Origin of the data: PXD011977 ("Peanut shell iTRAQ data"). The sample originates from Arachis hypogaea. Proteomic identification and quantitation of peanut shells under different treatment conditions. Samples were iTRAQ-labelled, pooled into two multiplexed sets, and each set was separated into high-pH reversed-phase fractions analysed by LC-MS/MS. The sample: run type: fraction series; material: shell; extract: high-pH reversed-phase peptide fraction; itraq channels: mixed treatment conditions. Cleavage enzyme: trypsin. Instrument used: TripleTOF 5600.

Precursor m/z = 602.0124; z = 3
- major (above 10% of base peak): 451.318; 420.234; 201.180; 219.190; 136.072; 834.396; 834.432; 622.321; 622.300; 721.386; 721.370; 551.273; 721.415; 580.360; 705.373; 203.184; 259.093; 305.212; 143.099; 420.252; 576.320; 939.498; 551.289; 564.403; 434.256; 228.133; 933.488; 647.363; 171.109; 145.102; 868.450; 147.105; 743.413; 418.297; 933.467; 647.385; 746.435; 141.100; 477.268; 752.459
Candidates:
* [+304.2054]-DMAVFALGMIK[+304.2054] (0.99)
Chemical formula: C68[13C]14H138N18[15N]2O20S2
Theoretical neutral mass: 1803.0248 Da
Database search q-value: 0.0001
Order not fixed by the main ion series: G8-M9
Annotation: 305.21: cleaved tag, 420.23: b1, 451.32: y1, 551.27: b2, 564.40: y2, 622.32: b3, 721.39: b4, 752.46: y4, 868.45: b5, 939.50: b6